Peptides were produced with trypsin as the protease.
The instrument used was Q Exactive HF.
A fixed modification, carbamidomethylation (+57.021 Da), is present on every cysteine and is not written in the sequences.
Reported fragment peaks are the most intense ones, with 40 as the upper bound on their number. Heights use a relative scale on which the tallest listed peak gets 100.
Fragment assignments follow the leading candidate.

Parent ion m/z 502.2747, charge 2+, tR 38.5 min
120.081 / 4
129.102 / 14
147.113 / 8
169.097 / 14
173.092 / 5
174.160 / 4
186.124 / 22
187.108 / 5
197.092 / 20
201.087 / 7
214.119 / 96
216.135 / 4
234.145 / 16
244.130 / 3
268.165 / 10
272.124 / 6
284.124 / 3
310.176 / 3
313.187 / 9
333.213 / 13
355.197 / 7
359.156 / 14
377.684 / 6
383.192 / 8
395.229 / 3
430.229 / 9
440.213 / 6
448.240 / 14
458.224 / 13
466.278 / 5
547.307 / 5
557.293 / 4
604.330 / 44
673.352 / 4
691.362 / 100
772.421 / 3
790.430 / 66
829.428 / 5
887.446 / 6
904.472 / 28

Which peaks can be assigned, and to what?
147.113 (y1+ +K) | 234.145 (y2+ +S) | 333.213 (y3+ +V) | 448.240 (y4+ +D) | 547.307 (y5+ +V) | 604.330 (y6+ +G) | 691.362 (y7+ +S) | 790.430 (y8+ +V) | 904.472 (y9+ +N) | 214.119 (b2+ +VN) | 313.187 (b3+ +V) | 129.102 (y1-H2O+) | 216.135 (y2-H2O+) | 430.229 (y4-H2O+) | 673.352 (y7-H2O+) | 772.421 (y8-H2O+) | 887.446 (y9-NH3+) | 197.092 (b2-NH3+) | 383.192 (b4-NH3+) | 440.213 (b5-NH3+) | 186.124 (a2+) | 169.097 (internal VS-H2O) | 187.108 (internal VS) | 244.130 (internal VSG) | 272.124 (internal GVD) | 359.156 (internal SGVD)

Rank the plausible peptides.
VNVSGVDVSK [firm, 99%]

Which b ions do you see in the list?
b2 and b3.

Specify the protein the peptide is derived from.
Large ribosomal subunit protein eL6 (RPL6, A0A1D8PCX8), residues 90 to 99.

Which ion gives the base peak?
The ion y7+ gives the peak at m/z 691.362; it corresponds to the last 7 residues (SGVDVSK), charge 1+.

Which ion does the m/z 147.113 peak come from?
Assignment for m/z 147.113: y1+, i.e. the last residue (K), charge 1+.